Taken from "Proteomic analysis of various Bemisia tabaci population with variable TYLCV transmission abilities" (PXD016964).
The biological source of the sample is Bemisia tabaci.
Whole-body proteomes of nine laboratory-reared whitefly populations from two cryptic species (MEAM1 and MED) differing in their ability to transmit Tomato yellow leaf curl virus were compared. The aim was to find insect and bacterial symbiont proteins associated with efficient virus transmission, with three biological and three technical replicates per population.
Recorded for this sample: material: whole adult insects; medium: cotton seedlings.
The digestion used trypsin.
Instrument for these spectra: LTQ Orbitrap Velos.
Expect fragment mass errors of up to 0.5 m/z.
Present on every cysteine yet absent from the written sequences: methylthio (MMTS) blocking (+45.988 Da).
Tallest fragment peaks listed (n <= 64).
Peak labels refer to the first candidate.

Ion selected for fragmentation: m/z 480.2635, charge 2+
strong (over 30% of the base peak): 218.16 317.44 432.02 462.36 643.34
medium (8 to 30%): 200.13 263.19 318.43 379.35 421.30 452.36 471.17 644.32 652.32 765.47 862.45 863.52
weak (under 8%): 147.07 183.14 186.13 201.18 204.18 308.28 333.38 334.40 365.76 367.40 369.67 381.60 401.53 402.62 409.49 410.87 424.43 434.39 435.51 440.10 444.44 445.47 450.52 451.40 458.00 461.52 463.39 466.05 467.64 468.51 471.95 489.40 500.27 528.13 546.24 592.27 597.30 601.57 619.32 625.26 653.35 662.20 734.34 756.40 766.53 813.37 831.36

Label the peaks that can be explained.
[(147.07, "y1 +K"), (204.18, "y2 +G"), (652.32, "y6"), (765.47, "y7 +L"), (862.45, "y8 +P"), (432.02, "y8++"), (308.28, "b3 +PPL"), (643.34, "b6 +YGD"), (756.40, "b7 +L"), (813.37, "b8 +G"), (186.13, "y2-H2O"), (625.26, "b6-H2O"), (500.27, "a5"), (644.32, "b6 isotope"), (653.35, "y6 isotope"), (766.53, "y7 isotope"), (863.52, "y8 isotope")]

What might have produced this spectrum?
PPLYGDLGK
Estimated probability: 0.99